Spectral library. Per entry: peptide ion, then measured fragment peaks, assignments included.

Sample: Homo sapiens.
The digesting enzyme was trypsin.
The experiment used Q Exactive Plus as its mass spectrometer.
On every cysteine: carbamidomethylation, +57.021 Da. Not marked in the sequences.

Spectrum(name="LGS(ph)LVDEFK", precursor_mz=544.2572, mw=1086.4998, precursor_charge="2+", msms={120.081: (73, "immonium F"), 127.306: 64, 130.085: (83, "y1-NH3"), 147.113: (156, "y1"), 155.118: 107, 170.994: 65, 171.113: (146, "b2"), 175.118: 63, 183.115: 75, 190.892: 74, 240.134: (284, "b3-H3PO4"), 259.176: 68, 282.180: 69, 294.181: (327, "y2"), 307.964: 63, 405.208: (105, "y3-H2O"), 423.226: (80, "y3"), 425.445: 75, 438.727: (179, "y8-H3PO4^2"), 445.949: 67, 538.250: (491, "y4"), 553.343: 96, 556.286: 79, 637.318: (472, "y5"), 819.428: (133, "y7-H3PO4"), 876.443: (999, "y8-H3PO4")})
Chance of being right: 99%

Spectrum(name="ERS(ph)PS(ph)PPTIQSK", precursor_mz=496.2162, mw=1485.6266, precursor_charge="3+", msms={120.081: 67, 122.100: 33, 129.102: (73, "y1-H2O"), 136.061: 160, 152.056: 399, 189.067: 31, 199.054: 34, 203.612: 56, 234.145: (39, "y2"), 238.124: 78, 274.024: 38, 286.650: 319, 287.111: 38, 295.655: 409, 301.109: 45, 301.283: 38, 309.653: 173, 310.116: (38, "b5-H3PO4^2"), 329.971: 33, 335.638: 999, 337.197: (49, "y6^2"), 344.643: 120, 347.188: 136, 349.634: 41, 362.204: (61, "y3"), 369.223: 61, 385.722: (163, "y7^2"), 396.175: 369, 424.891: 67, 451.549: 180, 475.289: (78, "y4"), 509.282: 49, 576.339: (93, "y5"), 596.312: 61, 601.208: 274, 655.375: (166, "y6-H2O"), 673.386: (551, "y6")})
Chance of being right: 99%

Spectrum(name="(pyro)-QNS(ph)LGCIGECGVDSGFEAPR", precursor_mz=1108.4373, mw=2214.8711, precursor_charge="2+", msms={136.063: 36, 138.054: 46, 152.056: 50, 152.123: 38, 167.082: 51, 175.118: (84, "y1"), 190.064: (43, "int GC-CO"), 218.058: (51, "int GC"), 246.127: 46, 255.144: (81, "y2-NH3"), 272.171: (424, "y2"), 343.207: (379, "y3"), 380.190: 349, 399.076: 48, 408.186: (549, "b4-H3PO4"), 415.048: 49, 465.207: (287, "b5-H3PO4"), 472.253: (121, "y4"), 482.238: 91, 506.162: (176, "b4"), 534.230: 201, 563.186: (360, "b5"), 570.981: 53, 580.215: 75, 632.206: 120, 657.204: 52, 676.337: (97, "y6"), 723.210: (87, "b6"), 763.366: (436, "y7"), 878.403: (486, "y8"), 1034.484: (299, "y10"), 1194.513: (231, "y11"), 1380.586: (999, "y13")})
Chance of being right: 99%